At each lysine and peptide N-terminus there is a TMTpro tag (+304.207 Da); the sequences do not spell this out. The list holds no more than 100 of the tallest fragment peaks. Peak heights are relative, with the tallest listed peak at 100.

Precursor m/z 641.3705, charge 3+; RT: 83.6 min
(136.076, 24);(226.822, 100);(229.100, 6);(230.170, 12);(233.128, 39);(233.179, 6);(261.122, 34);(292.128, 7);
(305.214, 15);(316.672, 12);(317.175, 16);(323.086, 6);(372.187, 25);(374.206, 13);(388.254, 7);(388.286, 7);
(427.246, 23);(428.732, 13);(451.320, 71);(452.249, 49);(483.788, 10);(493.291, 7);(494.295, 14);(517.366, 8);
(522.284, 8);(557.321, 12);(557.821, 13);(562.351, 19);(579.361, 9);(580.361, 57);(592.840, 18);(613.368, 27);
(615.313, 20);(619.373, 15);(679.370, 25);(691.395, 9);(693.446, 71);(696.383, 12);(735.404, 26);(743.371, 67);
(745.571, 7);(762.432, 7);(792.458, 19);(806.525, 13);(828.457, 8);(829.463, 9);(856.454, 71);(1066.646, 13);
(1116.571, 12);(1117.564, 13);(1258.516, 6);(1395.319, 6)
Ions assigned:
m/z 451.320: y1
m/z 580.361: y2
m/z 693.446: y3
m/z 806.525: y4
m/z 1066.646: y6
m/z 452.249: b1
m/z 615.313: b2
m/z 743.371: b3
m/z 856.454: b4
m/z 1116.571: b6
m/z 562.351: y2-H2O
m/z 679.370: b3-CH4SO
m/z 792.458: b4-CH4SO
m/z 828.457: a4
m/z 233.128: internal PY-CO
m/z 261.122: internal PY
m/z 292.128: internal YQ
m/z 374.206: internal LPY
m/z 136.076: Y immonium
m/z 305.214: whole tag
First choice: M[Oxidation]YQLPYLLEK [0.99]
Mods: oxidation on M1 | Elemental formula: C78[13C]14H146N14[15N]4O23S | Monoisotopic mass: 1921.0880 Da | Intensity explained: 58% | Protein match: Uncharacterized protein (Bd1012, Q6MP53) | Stretches of unproven order: P5-Y6

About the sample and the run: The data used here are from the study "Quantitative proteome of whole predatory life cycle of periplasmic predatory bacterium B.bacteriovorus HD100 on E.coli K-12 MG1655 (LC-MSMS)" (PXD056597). The sample derives from Bdellovibrio bacteriovorus HD100. Recorded for this sample: strain: HD100 and K-12 MG1655; material: cell pellet; genotype: wild type; medium: Ca/HEPES buffer. Cleaved with trypsin. Tandem mass spectra were obtained on Orbitrap Fusion Lumos.